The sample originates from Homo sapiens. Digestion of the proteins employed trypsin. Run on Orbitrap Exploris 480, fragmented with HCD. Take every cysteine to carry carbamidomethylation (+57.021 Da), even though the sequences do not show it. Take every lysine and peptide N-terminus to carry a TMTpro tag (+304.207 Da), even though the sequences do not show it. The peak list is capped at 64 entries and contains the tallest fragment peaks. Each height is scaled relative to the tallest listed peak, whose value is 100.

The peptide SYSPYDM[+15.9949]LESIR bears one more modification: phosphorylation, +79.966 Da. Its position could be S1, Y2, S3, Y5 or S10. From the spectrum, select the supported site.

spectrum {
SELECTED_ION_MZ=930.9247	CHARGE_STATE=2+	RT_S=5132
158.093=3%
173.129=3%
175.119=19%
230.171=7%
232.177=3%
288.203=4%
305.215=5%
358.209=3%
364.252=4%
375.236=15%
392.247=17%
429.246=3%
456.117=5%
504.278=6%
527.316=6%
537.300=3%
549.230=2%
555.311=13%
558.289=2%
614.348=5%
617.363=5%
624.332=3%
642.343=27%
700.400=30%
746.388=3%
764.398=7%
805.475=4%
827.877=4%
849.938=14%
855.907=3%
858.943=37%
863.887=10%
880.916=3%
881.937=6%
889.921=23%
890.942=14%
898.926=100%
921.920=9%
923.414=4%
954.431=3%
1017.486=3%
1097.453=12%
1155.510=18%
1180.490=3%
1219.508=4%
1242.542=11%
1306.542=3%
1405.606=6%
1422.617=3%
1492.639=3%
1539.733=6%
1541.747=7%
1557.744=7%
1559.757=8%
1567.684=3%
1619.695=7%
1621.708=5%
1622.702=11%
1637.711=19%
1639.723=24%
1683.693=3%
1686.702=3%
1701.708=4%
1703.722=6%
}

It is on Y5, making the peptide SYSPY[+79.9663]DM[+15.9949]LESIR. Y5, not S3, is consistent with b3 at 642.343 and y9 at 1219.508. The modification must be on Y5, not on Y2, to fit b2 at 555.311, b3 at 642.343 and y9 at 1219.508. The observation of b1 at 392.247, b2 at 555.311 and b3 at 642.343 is consistent with Y5 and inconsistent with S1.

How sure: confident, 99%
Assignments:
| m/z | ion |
|---|---|
| 175.119 | y1 |
| 288.203 | y2 |
| 375.236 | y3 |
| 504.278 | y4 |
| 617.363 | y5 |
| 764.398 | y6 |
| 1219.508 | y9 |
| 1306.542 | y10 |
| 392.247 | b1 |
| 555.311 | b2 |
| 642.343 | b3 |
| 1097.453 | b6 |
| 158.093 | y1-NH3 |
| 358.209 | y3-NH3 |
| 700.400 | y6-CH4SO |
| 746.388 | y6-H2O |
| 1155.510 | y9-CH4SO |
| 1242.542 | y10-CH4SO |
| 1405.606 | y11-CH4SO |
| 537.300 | b2-H2O |
| 624.332 | b3-H2O |
| 1180.490 | b7-CH4SO |
| 1422.617 | b9-CH4SO |
| 364.252 | a1 |
| 527.316 | a2 |
| 614.348 | a3 |
| 881.937 | precursor-H3PO4++ |
| 898.926 | precursor-CH4SO++ |
| 921.920 | precursor-H2O++ |
| 456.117 | internal PY[+79.9663]D |
| 305.215 | whole tag |